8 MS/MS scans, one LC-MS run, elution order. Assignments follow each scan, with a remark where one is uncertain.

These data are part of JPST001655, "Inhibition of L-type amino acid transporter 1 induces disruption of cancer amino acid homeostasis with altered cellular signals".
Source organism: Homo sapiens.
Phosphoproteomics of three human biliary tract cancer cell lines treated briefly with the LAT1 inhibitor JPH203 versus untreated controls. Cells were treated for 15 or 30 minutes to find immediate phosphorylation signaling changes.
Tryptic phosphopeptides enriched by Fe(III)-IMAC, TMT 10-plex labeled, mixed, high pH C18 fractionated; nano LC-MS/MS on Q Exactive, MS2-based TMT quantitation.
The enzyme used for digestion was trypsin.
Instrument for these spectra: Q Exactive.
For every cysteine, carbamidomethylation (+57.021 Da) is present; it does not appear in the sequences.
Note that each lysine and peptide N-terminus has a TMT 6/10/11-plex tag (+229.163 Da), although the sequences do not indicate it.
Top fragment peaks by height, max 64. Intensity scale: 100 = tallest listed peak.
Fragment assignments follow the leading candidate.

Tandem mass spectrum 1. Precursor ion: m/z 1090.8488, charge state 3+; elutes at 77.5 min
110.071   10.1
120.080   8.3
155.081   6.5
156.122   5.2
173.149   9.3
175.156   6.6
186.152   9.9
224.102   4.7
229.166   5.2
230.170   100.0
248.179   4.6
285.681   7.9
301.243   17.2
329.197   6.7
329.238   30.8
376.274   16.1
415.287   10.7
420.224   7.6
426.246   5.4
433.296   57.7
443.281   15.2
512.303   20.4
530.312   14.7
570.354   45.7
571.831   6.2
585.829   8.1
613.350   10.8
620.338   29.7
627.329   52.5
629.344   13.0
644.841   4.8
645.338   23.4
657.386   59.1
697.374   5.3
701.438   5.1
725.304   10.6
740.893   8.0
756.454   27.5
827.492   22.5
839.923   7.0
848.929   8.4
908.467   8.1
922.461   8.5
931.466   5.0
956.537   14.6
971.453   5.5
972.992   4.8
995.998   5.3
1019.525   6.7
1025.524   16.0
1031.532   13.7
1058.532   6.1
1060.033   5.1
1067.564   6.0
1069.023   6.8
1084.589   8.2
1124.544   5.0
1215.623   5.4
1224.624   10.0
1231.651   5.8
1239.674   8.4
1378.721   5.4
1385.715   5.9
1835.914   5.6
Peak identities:
376.274	y1+ +K
433.296	y2+ +G
570.354	y3+ +H
285.681	y3++
657.386	y4+ +S
329.197	y4++
756.454	y5+ +V
827.492	y6+ +A
956.537	y7+ +E
1084.589	y8+ +Q
1231.651	y9+ +F
1378.721	y10+ +F
1835.914	y15+
329.238	b1+ +V
443.281	b2+ +N
725.304	b4+ +S[+79.9663]N[+0.9840]
1067.564	y8-NH3+
1224.624	y19-H3PO4++
512.303	b3-H3PO4+
627.329	b4-H3PO4+
585.829	b7-H3PO4++
971.453	b14-H3PO4++
301.243	a1+
415.287	a2+
155.081	int(PG)
530.312	int(N[+0.9840]GK)
110.071	immonium H
120.080	immonium F
230.170	tag ion
Sequence: VNS[+79.9663]N[+0.9840]GKES[+79.9663]PGSSEFFQEAVSHGK [90%]
Precursor neutral mass: 3269.525 Da

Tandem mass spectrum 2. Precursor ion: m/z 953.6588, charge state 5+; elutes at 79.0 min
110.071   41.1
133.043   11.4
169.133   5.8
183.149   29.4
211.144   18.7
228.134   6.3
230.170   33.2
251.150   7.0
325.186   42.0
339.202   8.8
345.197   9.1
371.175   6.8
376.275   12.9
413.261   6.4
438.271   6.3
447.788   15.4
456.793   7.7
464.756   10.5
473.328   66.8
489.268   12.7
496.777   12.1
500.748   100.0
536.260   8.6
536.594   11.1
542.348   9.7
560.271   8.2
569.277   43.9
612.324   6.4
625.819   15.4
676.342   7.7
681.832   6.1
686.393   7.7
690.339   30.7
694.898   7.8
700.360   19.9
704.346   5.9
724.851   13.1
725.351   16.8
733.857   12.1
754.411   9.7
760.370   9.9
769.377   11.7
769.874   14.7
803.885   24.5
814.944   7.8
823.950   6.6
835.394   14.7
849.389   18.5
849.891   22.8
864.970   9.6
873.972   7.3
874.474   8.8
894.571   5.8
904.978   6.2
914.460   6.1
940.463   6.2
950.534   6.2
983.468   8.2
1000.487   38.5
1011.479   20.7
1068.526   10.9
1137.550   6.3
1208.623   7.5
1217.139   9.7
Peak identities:
376.275	y1+ +K
473.328	y2+ +P
496.777	y6++
345.197	b1+ +D
251.150	b2++ +R
1000.487	b7+
500.748	b7++
1137.550	b8+ +H
569.277	b8++
625.819	b9++ +L
690.339	b10++ +E
733.857	b11++ +S
769.377	b12++ +A
849.389	b13++ +C
1011.479	b16++ +PLN
542.348	y3-H3PO4+
894.571	y6-H3PO4+
447.788	y6-H3PO4++
612.324	b3-H2O+
983.468	b7-NH3+
560.271	b8-H2O++
681.832	b10-NH3++
724.851	b11-H2O++
760.370	b12-H2O++
183.149	int(PL-CO)
211.144	int(PL)
228.134	int(LN)
325.186	int(PLN)
339.202	int(PLQ)
371.175	int(CPL)
438.271	int(PLNL)
704.346	int(PLQNNH)
110.071	immonium H
133.043	immonium C(cam)
230.170	tag ion
725.351	b11-H2O++ isotope
769.874	b12++ isotope
849.891	b13++ isotope
Sequence: DREGPTDHLESACPLNLPLQNNHTAADMYLS[+79.9663]PVRS[+79.9663]PK isolated at M+2 [60%]; or DREGPTDHLESACPLNLPLQNNHT[+79.9663]AADMYLSPVRS[+79.9663]PK isolated at M+2 [20%]; or DREGPTDHLESACPLNLPLQNNHTAADMY[+79.9663]LSPVRS[+79.9663]PK isolated at M+2 [5%]
Precursor neutral mass: 4763.258 Da (M+2 peak)

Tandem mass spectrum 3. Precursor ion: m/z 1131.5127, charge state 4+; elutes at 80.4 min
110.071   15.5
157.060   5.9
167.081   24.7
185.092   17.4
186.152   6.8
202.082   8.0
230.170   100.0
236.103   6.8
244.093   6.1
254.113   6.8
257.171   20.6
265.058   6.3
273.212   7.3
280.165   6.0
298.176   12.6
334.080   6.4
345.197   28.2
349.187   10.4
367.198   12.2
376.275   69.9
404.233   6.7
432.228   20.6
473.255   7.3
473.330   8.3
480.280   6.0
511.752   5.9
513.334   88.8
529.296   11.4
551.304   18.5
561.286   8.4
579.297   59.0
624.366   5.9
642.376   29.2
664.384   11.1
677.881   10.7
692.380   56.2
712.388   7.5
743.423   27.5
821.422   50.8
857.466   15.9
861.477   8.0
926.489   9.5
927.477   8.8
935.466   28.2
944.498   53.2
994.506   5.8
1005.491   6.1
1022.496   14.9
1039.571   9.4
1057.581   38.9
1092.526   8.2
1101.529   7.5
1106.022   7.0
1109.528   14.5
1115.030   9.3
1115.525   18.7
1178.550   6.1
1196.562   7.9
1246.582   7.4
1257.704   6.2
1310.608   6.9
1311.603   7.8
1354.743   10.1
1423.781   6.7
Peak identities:
376.275	y1+ +K
513.334	y2+ +H
257.171	y2++
642.376	y3+ +E
743.423	y4+ +T
857.466	y5+ +N
944.498	y6+ +S
1057.581	y7+ +L
529.296	y7++
1257.704	y9+ +SI
1354.743	y10+ +P
677.881	y10++
345.197	b1+ +D
432.228	b2+ +S
579.297	b3+ +F
692.380	b4+ +I
821.422	b5+ +E
935.466	b6+ +N
1022.496	b7+ +S
1109.528	b8+ +S
1196.562	b9+ +S
1310.608	b10+ +N
624.366	y3-H2O+
926.489	y6-H2O+
927.477	y6-NH3+
1039.571	y7-H2O+
1423.781	y11-H3PO4+
712.388	y11-H3PO4++
561.286	b3-H2O+
1178.550	b9-H2O+
404.233	a2+
551.304	a3+
664.384	a4+
994.506	a7+
167.081	int(SP-H2O)
185.092	int(SP)
202.082	int(NS)
244.093	int(EN)
265.058	int(S[+79.9663]P)
280.165	int(PSI-H2O)
298.176	int(PSI)
110.071	immonium H
230.170	tag ion
1311.603	b10+ isotope
Sequence: DSFIENSSSNCTS[+79.9663]GS[+79.9663]SKPNSPSIS[+79.9663]PSILSNTEHK [35%]; or DSFIENSSSNCT[+79.9663]S[+79.9663]GSSKPNSPSIS[+79.9663]PSILSNTEHK [25%]; or DSFIENSSSNCT[+79.9663]SGS[+79.9663]SKPNSPSIS[+79.9663]PSILSNTEHK [25%]
Precursor neutral mass: 4522.022 Da

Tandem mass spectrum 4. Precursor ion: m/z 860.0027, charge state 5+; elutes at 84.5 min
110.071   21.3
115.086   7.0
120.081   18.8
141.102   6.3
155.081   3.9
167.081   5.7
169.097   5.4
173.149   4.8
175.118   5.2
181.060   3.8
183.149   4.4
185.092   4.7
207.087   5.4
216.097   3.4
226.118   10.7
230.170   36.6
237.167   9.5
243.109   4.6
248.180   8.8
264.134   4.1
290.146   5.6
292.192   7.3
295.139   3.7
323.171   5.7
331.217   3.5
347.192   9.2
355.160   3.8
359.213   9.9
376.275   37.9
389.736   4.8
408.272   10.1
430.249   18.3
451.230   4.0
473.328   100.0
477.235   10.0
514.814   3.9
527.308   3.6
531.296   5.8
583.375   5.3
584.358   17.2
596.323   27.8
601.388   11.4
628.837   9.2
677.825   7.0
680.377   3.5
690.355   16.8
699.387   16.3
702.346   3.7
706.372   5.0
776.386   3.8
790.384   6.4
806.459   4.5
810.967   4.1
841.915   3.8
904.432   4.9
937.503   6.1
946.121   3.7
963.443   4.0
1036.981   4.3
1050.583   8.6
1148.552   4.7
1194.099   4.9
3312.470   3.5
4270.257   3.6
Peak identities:
376.275	y1+ +K
473.328	y2+ +P
237.167	y2++
601.388	y3+ +Q
359.213	b1+ +E
430.249	b2+ +A
527.308	b3+ +P
904.432	b6+ +S[+79.9663]PL
1148.552	b8+ +MI
583.375	y3-H2O+
584.358	y3-NH3+
596.323	b4-H3PO4+
806.459	b6-H3PO4+
937.503	b7-H3PO4+
1050.583	b8-H3PO4+
677.825	b10-H3PO4++
790.384	b12-H3PO4++
963.443	b15-H3PO4++
1036.981	b16-H3PO4++
331.217	a1+
141.102	int(AP-CO)
169.097	int(AP)
216.097	int(SQ)
226.118	int(PQ)
243.109	int(QN)
323.171	int(PPQ)
451.230	int(PPQQ)
110.071	immonium H
120.081	immonium F
230.170	tag ion
Sequence: EAPS[+79.9663]PLMIHS[+79.9663]PQMSQFQSLTHQS[+79.9663]PPQQNVQPK [70%]; or EAPS[+79.9663]PLMIHS[+79.9663]PQMSQFQS[+79.9663]LTHQSPPQQNVQPK [10%]; or EAPS[+79.9663]PLMIHS[+79.9663]PQMSQFQSLT[+79.9663]HQSPPQQNVQPK [5%]
Precursor neutral mass: 4294.977 Da

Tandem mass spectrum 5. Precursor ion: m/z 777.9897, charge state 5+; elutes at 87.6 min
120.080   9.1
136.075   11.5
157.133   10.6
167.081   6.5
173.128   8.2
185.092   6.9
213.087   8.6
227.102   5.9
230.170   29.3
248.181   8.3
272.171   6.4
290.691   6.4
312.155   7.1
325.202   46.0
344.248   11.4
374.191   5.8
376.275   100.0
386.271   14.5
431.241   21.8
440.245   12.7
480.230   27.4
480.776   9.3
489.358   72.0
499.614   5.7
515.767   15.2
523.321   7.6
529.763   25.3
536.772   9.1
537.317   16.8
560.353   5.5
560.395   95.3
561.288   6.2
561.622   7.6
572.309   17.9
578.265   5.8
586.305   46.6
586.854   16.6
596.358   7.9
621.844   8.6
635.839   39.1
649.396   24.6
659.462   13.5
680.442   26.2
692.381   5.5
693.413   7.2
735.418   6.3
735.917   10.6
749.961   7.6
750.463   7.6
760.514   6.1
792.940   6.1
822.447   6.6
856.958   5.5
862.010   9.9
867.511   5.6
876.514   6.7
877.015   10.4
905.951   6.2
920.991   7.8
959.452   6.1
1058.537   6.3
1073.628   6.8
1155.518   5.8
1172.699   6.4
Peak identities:
376.275	y1+ +K
431.241	y5++
480.776	y6++ +V
1073.628	y7+ +L
537.317	y7++
1172.699	y8+ +V
586.854	y8++
136.075	immonium Y
230.170	tag ion
Sequence: TLADDLQTSSTEEEVPCCGYLNVLVNQGWK isolated at M+1 [35%]; or PSSLRISPSLGASGGASNWDSYSDHFTIETCK [10%]
Precursor neutral mass: 3884.912 Da (M+1 peak)

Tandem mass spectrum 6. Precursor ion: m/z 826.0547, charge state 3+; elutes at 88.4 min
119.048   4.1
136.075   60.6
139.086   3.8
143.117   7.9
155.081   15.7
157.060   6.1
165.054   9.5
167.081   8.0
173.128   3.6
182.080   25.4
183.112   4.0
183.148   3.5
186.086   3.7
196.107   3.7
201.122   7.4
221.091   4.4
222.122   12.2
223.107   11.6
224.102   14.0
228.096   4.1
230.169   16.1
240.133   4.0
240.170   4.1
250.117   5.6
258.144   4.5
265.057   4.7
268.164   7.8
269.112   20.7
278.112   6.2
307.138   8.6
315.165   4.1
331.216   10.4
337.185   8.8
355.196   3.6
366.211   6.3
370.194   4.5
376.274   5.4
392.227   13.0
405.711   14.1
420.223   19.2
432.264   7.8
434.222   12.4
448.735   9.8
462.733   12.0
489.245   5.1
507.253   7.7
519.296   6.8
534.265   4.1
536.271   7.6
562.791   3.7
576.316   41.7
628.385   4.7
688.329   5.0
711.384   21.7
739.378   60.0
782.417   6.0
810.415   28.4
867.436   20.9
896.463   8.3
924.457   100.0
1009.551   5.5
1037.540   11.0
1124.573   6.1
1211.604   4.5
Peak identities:
182.080	y1+ +Y
269.112	y2+ +S
536.271	y5+ +PGL
331.216	b1+ +T
432.264	b2+ +T
519.296	b3+ +S
576.316	b4+ +G
739.378	b5+ +Y
810.415	b6+ +A
867.436	b7+ +G
924.457	b8+ +G
1037.540	b9+ +L
1124.573	b10+ +S
1211.604	b11+ +S
711.384	a5+
782.417	a6+
896.463	a8+
1009.551	a9+
155.081	int(PG)
173.128	int(LS-CO)
183.112	int(LS-H2O)
186.086	int(AGG)
201.122	int(LS)
221.091	int(GY)
240.133	int(GLS-H2O)
258.144	int(GLS)
265.057	int(S[+79.9663]P)
268.164	int(PGL)
278.112	int(YGG)
315.165	int(GGLS)
355.196	int(PGLS)
136.075	immonium Y
230.169	tag ion
Sequence: TTSGYAGGLSSAYGGLTS[+79.9663]PGLSY [70%]; or TTSGYAGGLSSAY[+79.9663]GGLTSPGLSY [15%]; or TTSGYAGGLSSAYGGLT[+79.9663]SPGLSY [10%]
Precursor neutral mass: 2475.142 Da

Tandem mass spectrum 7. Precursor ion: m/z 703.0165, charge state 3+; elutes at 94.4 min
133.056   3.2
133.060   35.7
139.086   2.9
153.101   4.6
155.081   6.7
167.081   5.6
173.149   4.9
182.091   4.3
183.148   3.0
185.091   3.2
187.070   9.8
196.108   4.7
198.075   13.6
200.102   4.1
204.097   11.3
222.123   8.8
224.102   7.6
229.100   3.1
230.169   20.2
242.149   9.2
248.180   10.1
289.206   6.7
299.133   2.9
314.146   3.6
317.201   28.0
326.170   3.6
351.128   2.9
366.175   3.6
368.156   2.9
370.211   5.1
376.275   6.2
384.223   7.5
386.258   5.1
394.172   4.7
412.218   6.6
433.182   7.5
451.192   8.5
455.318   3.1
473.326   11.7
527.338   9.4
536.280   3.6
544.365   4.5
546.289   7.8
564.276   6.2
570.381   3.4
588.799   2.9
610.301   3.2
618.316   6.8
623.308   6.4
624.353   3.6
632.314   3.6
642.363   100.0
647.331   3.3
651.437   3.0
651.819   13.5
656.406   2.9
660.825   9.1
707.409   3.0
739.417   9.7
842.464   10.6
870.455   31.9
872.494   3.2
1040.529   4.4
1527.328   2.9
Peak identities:
133.060	y1+ +N
204.097	y2+ +A
317.201	b1+ +S
527.338	b3+ +PL
642.363	b4+ +D
739.417	b5+ +P
870.455	b6+ +M
187.070	y2-NH3+
314.146	y3-H2O+
624.353	b4-H2O+
1040.529	b8-H3PO4+
289.206	a1+
386.258	a2+
842.464	a6+
155.081	int(PG)
200.102	int(QA)
229.100	int(PM)
242.149	int(LQ)
299.133	int(PGSG)
326.170	int(PLD)
412.218	int(PGSGL)
230.169	tag ion
Sequence: SPLDPMTS[+79.9663]PGSGLILQAN [80%]; or SPLDPMT[+79.9663]SPGSGLILQAN [10%]; or SPLDPMTSPGS[+79.9663]GLILQAN [5%]
Precursor neutral mass: 2106.028 Da

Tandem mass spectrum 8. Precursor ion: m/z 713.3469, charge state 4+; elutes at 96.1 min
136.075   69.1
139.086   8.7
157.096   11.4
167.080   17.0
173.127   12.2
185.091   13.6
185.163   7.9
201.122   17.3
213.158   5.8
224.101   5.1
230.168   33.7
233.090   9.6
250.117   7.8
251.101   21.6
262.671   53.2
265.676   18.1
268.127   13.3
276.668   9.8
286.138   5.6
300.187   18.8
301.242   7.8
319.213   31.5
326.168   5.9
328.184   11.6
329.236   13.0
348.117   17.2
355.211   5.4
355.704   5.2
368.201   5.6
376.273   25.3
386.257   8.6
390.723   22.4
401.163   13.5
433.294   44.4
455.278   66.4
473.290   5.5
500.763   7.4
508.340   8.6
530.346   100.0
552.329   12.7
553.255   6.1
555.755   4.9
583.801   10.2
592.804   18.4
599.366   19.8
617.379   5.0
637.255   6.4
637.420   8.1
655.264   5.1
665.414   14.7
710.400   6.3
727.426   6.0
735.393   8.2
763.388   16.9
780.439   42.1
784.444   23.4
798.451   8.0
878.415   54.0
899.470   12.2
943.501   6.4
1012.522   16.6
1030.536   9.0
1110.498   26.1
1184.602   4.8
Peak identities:
376.273	y1+ +K
433.294	y2+ +G
530.346	y3+ +P
265.676	y3++
617.379	y4+ +S
329.236	b1+ +V
386.257	b2+ +G
553.255	b3+ +S[+79.9663]
763.388	b5+ +PL
878.415	b6+ +D
599.366	y4-H2O+
300.187	y4-H2O++
727.426	y5-H2O+
784.444	y6-H2O+
899.470	y7-H2O+
500.763	y8-H2O++
1184.602	y10-H3PO4+
592.804	y10-H3PO4++
455.278	b3-H3PO4+
552.329	b4-H3PO4+
665.414	b5-H3PO4+
780.439	b6-H3PO4+
943.501	b7-H3PO4+
1030.536	b8-H3PO4+
1110.498	b8-H2O+
301.242	a1+
735.393	a5+
157.096	int(SP-CO)
167.080	int(SP-H2O)
173.127	int(SL-CO)
185.091	int(SP)
185.163	int(LV-CO)
201.122	int(SL)
213.158	int(LV)
233.090	int(YS-H2O)
251.101	int(YS)
326.168	int(PLD)
328.184	int(LVD)
136.075	immonium Y
230.168	tag ion
Sequence: VGS[+79.9663]PLDYSLVDLPS[+79.9663]TN[+0.9840]GQSPGK [50%]; or VGS[+79.9663]PLDYSLVDLPSTNGQS[+79.9663]PGK isolated at M+1 [35%]
Precursor neutral mass: 2849.358 Da